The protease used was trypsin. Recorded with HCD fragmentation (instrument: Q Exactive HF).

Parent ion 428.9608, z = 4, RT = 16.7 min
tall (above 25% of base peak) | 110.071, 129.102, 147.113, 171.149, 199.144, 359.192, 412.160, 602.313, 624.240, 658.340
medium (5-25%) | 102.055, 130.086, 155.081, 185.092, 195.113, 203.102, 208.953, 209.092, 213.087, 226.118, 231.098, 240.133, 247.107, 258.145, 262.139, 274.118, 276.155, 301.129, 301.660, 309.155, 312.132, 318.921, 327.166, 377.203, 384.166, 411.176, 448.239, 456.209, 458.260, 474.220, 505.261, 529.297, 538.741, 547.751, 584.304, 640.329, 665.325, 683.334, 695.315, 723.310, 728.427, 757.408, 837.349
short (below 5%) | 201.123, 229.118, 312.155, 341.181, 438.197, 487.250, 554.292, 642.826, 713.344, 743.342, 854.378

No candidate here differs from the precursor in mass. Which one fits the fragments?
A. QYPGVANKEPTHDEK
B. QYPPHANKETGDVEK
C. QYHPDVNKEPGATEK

C
Per candidate, the matched b and y ions number 2 for A, 3 for B and 10 for C.

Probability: 99%
Marked peaks: immonium E (102.055); immonium H (110.071); y1-H2O (129.102); y1-NH3 (130.086); y1 (147.113); internal-PG (155.081); internal-PD-CO (185.092); internal-TE-CO (203.102); internal-PD (213.087); internal-PGA (226.118); internal-TE (231.098); y2-H2O (258.145); b2-H2O (274.118); y2 (276.155); internal-YH (301.129); y6++ (301.660); b5-H2O++ (312.132); internal-PDV (312.155); internal-PGAT (327.166); y3-H2O (359.192); y3 (377.203); b3-H2O (411.176); b3-NH3 (412.160); y4 (448.239); internal-PGATE (456.209); y9++ (487.250); y5 (505.261); b9-NH3++ (547.751); internal-PDVNK (554.292); y6-H2O (584.304); y6 (602.313); b5-NH3 (624.240); y12++ (642.826); internal-PDVNKE (683.334); y7-H2O (713.344); b6-NH3 (723.310); b7-NH3 (837.349); b7 (854.378)
Probably mixed in: VVEAVPDK (2+, m/z 428.74): b2 (199.144); y2 (262.139); y4 (458.260); y5 (529.297); y6 (658.340); y7 (757.408)